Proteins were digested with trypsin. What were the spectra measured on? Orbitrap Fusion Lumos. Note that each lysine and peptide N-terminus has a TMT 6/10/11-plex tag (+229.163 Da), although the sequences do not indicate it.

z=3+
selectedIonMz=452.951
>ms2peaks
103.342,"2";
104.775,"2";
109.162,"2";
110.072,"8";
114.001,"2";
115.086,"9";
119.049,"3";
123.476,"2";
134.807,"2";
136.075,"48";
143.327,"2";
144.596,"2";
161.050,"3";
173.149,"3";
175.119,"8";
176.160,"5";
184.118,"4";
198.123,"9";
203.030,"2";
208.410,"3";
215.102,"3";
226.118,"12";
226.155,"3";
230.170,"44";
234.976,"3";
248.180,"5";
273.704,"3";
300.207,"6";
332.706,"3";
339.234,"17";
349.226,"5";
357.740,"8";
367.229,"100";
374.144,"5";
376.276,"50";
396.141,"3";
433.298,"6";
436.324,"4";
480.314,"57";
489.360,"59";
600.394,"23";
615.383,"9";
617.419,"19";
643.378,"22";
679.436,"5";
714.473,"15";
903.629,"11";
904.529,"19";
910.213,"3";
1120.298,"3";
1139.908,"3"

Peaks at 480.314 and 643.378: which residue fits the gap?
A gap of 163.064 fits tyrosine (Y), residue mass 163.063.

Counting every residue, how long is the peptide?
Peptide length = 7 residues.

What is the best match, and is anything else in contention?
HIYPQLK
Posterior probability: 0.99

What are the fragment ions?
imm. H (110.07); imm. Y (136.08); b1^2 (184.12); int PQ-CO (198.12); int PQ (226.12); intact tag (230.17); a1 (339.23); y4-NH3^2 (349.23); y4^2 (357.74); b1 (367.23); y1 (376.28); b2 (480.31); y2 (489.36); y3-NH3 (600.39); a3 (615.38); y3 (617.42); b3 (643.38); y4 (714.47)

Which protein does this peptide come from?
3-hydroxyisobutyryl-CoA hydrolase (HIBCH, A0A8C0SIA0), residues 63 to 69.

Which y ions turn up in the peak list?
y1, y2, y3 and y4.

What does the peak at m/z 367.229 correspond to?
Ion: b1. m/z: 367.229. Corresponds to the first residue (H), charge 1+.